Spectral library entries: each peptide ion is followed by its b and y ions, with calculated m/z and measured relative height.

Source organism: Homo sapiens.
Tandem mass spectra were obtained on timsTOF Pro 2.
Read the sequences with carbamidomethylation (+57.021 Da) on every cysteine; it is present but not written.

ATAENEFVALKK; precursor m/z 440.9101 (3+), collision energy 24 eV
388.292 [31] [y3+] | 459.329 [62] [y4+] | 474.779 [63] [y8++] | 487.215 [44] [b5+] | 539.301 [51] [y9++] | 558.397 [87] [y5+]
574.819 [100] [y10++] | 616.257 [46] [b6+] | 625.343 [73] [y11++] | 705.466 [44] [y6+] | 763.326 [13] [b7+] | 834.508 [53] [y7+]
862.394 [33] [b8+] | 948.551 [40] [y8+] | 1077.594 [29] [y9+]

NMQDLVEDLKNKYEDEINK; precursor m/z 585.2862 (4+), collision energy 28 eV
246.091 [42] [b2+] | 374.149 [72] [b3+] | 489.176 [55] [b4+] | 503.282 [42] [y4+] | 576.780 [100] [y9++] | 602.260 [21] [b5+]
640.828 [50] [y10++] | 747.352 [37] [y6+] | 754.883 [73] [y12++] | 819.404 [52] [y13++] | 868.939 [48] [y14++] | 910.415 [67] [y7+]
925.481 [56] [y15++] | 1038.510 [55] [y8+]

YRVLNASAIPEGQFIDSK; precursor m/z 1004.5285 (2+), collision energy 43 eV
320.172 [89] [b2+] | 349.172 [28] [y3+] | 419.240 [12] [b3+] | 532.324 [52] [b4+] | 609.324 [40] [y5+] | 646.367 [68] [b5+]
717.404 [67] [b6+] | 794.404 [60] [y7+] | 804.436 [42] [b7+] | 875.473 [42] [b8+] | 988.557 [41] [b9+] | 1020.500 [100] [y9+]
1133.584 [9] [y10+] | 1204.621 [24] [y11+] | 1291.653 [9] [y12+] | 1362.690 [43] [y13+] | 1476.733 [9] [y14+]

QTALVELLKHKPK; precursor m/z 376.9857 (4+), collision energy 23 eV
230.114 [76] [b2+] | 301.151 [76] [b3+] | 372.261 [58] [y3+] | 414.235 [60] [b4+] | 432.295 [100] [y7++] | 509.319 [85] [y4+]
637.414 [69] [y5+] | 750.498 [11] [y6+] | 863.583 [28] [y7+]

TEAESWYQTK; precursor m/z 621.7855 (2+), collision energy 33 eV
231.098 [14] [b2+] | 248.160 [1] [y2+] | 302.135 [17] [b3+] | 376.219 [8] [y3+] | 431.177 [12] [b4+] | 518.209 [5] [b5+]
539.282 [28] [y4+] | 704.289 [6] [b6+] | 725.362 [28] [y5+] | 812.394 [56] [y6+] | 867.352 [3] [b7+] | 941.436 [36] [y7+]
995.411 [1] [b8+] | 1012.473 [100] [y8+] | 1096.458 [7] [b9+] | 1141.516 [11] [y9+]

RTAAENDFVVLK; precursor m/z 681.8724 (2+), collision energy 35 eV
260.197 [59] [y2+] | 329.193 [37] [b3+] | 359.265 [27] [y3+] | 458.334 [16] [y4+] | 529.273 [20] [b5+] | 605.402 [48] [y5+]
643.316 [33] [b6+] | 758.343 [88] [b7+] | 834.472 [32] [y7+] | 905.411 [77] [b8+] | 1004.480 [100] [b9+] | 1103.548 [82] [b10+]
1105.589 [50] [y10+] | 1206.636 [26] [y11+] | 1216.632 [24] [b11+]

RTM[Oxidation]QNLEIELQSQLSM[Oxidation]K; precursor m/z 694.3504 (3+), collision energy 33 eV
380.692 [70] [b6++] | 381.180 [41] [y3+] | 405.191 [76] [b3+] | 445.213 [67] [b7++] | 475.752 [53] [y8++] | 494.264 [73] [y4+]
501.755 [64] [b8++] | 533.250 [45] [b4+] | 566.277 [61] [b9++] | 622.323 [70] [y5+] | 647.293 [31] [b5+] | 709.355 [35] [y6+]
730.364 [64] [b12++] | 760.377 [58] [b6+] | 837.413 [67] [y7+] | 889.420 [100] [b7+] | 912.448 [25] [y15++] | 950.498 [48] [y8+]
1002.504 [8] [b8+] | 1079.540 [38] [y9+] | 1131.546 [61] [b9+] | 1192.624 [28] [y10+] | 1244.630 [35] [b10+] | 1372.689 [18] [b11+]

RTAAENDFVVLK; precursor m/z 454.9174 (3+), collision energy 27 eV
260.197 [100] [y2+] | 329.193 [63] [b3+] | 359.265 [57] [y3+] | 400.230 [100] [b4+] | 458.334 [34] [y4+] | 529.273 [52] [b5+]
605.402 [45] [y5+] | 643.316 [68] [b6+] | 720.429 [20] [y6+] | 758.343 [43] [b7+] | 834.472 [33] [y7+] | 905.411 [16] [b8+]
1004.480 [18] [b9+]

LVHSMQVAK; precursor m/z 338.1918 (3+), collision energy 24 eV
317.218 [87] [y3+] | 400.708 [86] [y7++] | 437.251 [100] [b4+] | 445.277 [57] [y4+] | 576.317 [59] [y5+] | 663.349 [86] [y6+]
696.350 [53] [b6+] | 800.408 [67] [y7+]

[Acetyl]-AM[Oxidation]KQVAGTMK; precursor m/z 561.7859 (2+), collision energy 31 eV
278.153 [26] [y2+] | 379.201 [33] [y3+] | 436.222 [18] [y4+] | 507.260 [17] [y5+] | 606.328 [25] [y6+] | 616.312 [11] [b5+]
734.387 [100] [y7+] | 744.371 [8] [b7+] | 845.419 [33] [b8+] | 976.459 [16] [b9+]

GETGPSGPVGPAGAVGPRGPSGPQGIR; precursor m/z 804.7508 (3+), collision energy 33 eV
529.225 [18] [b6+] | 586.247 [23] [b7+] | 589.823 [30] [y12++] | 683.299 [46] [b8+] | 703.387 [33] [y15++] | 714.389 [16] [y7+]
782.368 [21] [b9+] | 787.432 [67] [y17++] | 801.405 [74] [b19++] | 815.942 [75] [y18++] | 839.389 [18] [b10+] | 868.464 [22] [y9+]
914.003 [44] [y20++] | 942.514 [100] [y21++] | 986.030 [48] [y22++] | 1034.556 [67] [y23++] | 1063.067 [7] [y24++] | 1113.591 [42] [y25++]
1119.567 [18] [b26++] | 1234.606 [45] [b15+]

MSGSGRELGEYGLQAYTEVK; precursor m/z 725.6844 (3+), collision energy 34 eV
246.181 [62] [y2+] | 419.719 [57] [y7++] | 476.261 [91] [y8++] | 476.271 [25] [y4+] | 502.727 [67] [b10++] | 576.256 [25] [b6+]
584.259 [67] [b11++] | 586.303 [93] [y10++] | 612.769 [74] [b12++] | 639.335 [45] [y5+] | 669.311 [54] [b13++] | 679.335 [95] [y12++]
710.372 [92] [y6+] | 768.859 [88] [b15++] | 800.399 [79] [y14++] | 818.383 [13] [b8+] | 838.430 [86] [y7+] | 875.404 [59] [b9+]
950.476 [31] [y17++] | 951.515 [100] [y8+] | 978.987 [67] [y18++] | 1004.447 [69] [b10+] | 1008.536 [49] [y9+] | 1014.970 [45] [b19++]
1022.503 [95] [y19++] | 1167.510 [22] [b11+] | 1171.599 [40] [y10+] | 1224.531 [56] [b12+] | 1300.642 [12] [y11+] | 1337.615 [13] [b13+]

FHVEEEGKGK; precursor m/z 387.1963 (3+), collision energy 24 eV
285.135 [100] [b2+] | 332.229 [17] [y3+] | 384.203 [64] [b3+] | 388.693 [52] [y7++] | 389.251 [61] [y4+] | 506.757 [74] [y9++]
513.246 [68] [b4+] | 518.293 [70] [y5+] | 642.288 [73] [b5+] | 647.336 [64] [y6+] | 771.331 [72] [b6+] | 776.378 [59] [y7+]
828.352 [27] [b7+] | 875.447 [23] [y8+]

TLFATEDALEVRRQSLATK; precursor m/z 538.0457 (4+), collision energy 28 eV
215.139 [65] [b2+] | 362.207 [74] [b3+] | 433.245 [64] [b4+] | 519.314 [49] [y5+] | 594.346 [85] [y10++] | 686.407 [100] [y12++]
743.920 [13] [y13++] | 808.442 [72] [y14++] | 849.399 [31] [b8+] | 858.966 [91] [y15++] | 859.447 [72] [b15++] | 894.484 [68] [y16++]
1058.643 [11] [y9+]